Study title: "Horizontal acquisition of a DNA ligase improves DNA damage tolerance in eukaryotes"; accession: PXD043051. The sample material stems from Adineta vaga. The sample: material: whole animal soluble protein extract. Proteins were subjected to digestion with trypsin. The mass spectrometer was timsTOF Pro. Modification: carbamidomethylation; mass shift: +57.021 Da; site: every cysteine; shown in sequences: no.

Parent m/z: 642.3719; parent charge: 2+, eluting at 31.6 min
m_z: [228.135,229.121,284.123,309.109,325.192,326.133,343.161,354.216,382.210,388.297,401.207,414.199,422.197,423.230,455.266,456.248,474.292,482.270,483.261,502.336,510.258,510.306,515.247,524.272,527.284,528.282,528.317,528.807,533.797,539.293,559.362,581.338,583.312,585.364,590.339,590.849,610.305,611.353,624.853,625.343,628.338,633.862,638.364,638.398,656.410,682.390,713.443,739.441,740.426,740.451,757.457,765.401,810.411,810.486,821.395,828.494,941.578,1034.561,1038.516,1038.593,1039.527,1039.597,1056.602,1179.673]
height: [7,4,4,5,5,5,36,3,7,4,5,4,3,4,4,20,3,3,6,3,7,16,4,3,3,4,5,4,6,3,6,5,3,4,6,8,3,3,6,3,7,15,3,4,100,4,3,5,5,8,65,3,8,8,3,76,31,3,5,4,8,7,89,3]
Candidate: no reliable match
Neutral mass: 1282.729 Da